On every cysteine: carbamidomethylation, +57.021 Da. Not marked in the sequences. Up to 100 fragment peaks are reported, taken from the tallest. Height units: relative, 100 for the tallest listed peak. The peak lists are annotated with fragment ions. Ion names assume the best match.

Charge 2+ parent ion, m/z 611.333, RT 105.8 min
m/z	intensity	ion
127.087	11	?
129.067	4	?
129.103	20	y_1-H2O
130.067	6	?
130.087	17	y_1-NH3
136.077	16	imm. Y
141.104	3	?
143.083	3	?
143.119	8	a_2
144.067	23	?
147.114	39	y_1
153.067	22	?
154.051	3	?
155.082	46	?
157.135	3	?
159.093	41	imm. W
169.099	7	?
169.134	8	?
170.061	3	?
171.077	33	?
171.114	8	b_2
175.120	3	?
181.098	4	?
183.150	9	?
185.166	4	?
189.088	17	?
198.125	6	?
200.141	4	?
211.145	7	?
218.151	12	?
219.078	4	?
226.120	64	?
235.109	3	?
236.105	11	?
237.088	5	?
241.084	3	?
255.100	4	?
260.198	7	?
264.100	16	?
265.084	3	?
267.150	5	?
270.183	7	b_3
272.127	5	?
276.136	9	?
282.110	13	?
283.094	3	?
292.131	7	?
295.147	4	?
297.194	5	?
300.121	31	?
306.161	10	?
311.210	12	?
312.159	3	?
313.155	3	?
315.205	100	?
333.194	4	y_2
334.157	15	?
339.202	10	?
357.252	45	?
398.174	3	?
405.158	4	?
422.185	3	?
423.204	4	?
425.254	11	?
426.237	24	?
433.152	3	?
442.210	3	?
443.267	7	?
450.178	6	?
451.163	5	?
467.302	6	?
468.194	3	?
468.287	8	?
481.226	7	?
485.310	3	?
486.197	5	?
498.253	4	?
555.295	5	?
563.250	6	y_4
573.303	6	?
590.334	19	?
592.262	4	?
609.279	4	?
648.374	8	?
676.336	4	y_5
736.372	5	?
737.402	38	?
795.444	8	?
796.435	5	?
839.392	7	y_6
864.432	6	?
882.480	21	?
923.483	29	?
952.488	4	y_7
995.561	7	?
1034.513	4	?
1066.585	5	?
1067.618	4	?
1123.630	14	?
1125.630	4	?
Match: GLVIYLN(+0.98)DWK
Probability: 85%
Also possible: none close
Chemical formula: C59H88N12O16 | Theoretical neutral mass: 1220.6441 Da | Backbone bonds with an ion: 7 of 9 | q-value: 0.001 | Measured neutral mass: 1220.651 Da | Order not shown by the fragments: G1-L2, N7-D8

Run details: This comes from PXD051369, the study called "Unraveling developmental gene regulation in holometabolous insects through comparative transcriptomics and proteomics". The biological material was derived from Bombyx mori. Experimental condition: material: whole animal; time: egg, freshly laid (white); stage: egg. Proteolytic enzyme: trypsin. Spectra were recorded on Orbitrap Exploris 480 using HCD fragmentation.